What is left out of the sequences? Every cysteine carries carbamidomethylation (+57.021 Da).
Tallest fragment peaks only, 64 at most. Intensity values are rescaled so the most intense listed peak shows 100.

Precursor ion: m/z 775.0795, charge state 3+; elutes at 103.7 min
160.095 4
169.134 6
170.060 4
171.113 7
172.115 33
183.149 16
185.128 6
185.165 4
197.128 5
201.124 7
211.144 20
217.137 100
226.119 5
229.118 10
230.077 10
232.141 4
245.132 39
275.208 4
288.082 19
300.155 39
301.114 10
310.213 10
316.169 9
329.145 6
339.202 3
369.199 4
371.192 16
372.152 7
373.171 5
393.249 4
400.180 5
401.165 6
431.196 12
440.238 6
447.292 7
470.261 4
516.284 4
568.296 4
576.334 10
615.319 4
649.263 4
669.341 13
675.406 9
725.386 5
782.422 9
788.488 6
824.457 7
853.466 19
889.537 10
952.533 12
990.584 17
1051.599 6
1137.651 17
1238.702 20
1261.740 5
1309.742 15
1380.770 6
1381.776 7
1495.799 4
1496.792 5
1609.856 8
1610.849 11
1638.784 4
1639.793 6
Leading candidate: MLADLAVNDAATFTTLVETAKK [very high, 99%]
Elemental formula: C102H171N25O34S; Monoisotopic mass: 2322.2141 Da; Precursor mass error: +1.1 ppm; Intensity explained: 63%; Backbone bonds with an ion: 17 of 21; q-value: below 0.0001; Protein: Large ribosomal subunit protein bL20 (rplT, A0A4Y4B6B8); Location: 94-115; Neutral mass: 2322.217 Da; Residues the ladder does not order: M1-L2, L5-A6, T19-A20
Identified fragments: 171.113 [int AV]; 185.128 [int LA]; 201.124 [int DL-CO]; 217.137 [a2]; 229.118 [int DL]; 230.077 [int ND]; 245.132 [b2]; 275.208 [y2]; 300.155 [int LAD]; 301.114 [int NDA]; 316.169 [b3]; 329.145 [int VND]; 371.192 [int ADLA]; 372.152 [int NDAA]; 400.180 [int AVND]; 431.196 [b4]; 447.292 [y4]; 576.334 [y5]; 615.319 [b6]; 675.406 [y6]; 788.488 [y7]; 889.537 [y8]; 990.584 [y9]; 1137.651 [y10]; 1238.702 [y11]; 1309.742 [y12]; 1380.770 [y13]; 1381.776 [y13 isotope]; 1495.799 [y14]; 1496.792 [y14 isotope]; 1609.856 [y15]; 1610.849 [y15 isotope]

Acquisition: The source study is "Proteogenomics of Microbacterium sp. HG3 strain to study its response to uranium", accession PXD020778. Species of origin: Microbacterium sp. Experimental condition: strain: HG3. Protease used: trypsin. The measurements were made on Q Exactive HF.